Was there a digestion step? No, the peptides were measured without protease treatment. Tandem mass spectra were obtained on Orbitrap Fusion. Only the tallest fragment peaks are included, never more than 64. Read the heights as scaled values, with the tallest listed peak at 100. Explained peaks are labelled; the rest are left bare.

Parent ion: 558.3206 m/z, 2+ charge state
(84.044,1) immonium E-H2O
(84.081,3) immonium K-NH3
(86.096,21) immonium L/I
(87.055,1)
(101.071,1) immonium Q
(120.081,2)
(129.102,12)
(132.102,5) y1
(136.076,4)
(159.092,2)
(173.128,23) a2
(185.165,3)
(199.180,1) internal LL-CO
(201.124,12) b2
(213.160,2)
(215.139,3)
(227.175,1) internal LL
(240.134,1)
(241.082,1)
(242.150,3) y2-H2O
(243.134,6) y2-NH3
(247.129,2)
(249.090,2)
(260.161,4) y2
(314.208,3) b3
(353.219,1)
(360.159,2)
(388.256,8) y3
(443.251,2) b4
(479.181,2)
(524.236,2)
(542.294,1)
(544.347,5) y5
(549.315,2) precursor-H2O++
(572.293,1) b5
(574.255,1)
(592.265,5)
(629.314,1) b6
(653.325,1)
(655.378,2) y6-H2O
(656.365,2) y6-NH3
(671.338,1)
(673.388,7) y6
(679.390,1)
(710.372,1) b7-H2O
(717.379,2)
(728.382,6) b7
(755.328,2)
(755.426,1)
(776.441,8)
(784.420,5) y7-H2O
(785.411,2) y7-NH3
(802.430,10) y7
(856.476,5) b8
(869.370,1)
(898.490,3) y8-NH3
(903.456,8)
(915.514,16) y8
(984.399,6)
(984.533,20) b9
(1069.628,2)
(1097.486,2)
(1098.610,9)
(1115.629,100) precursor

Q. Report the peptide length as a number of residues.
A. The peptide is 10 residues long.

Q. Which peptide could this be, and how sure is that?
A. SLLEEGVKQL
Probability: 99%

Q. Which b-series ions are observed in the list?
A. b2, b3, b4, b5, b6, b7, b8 and b9.

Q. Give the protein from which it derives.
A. Nuclear pore complex protein Nup205 (NUP205, Q92621), residues 821 to 830.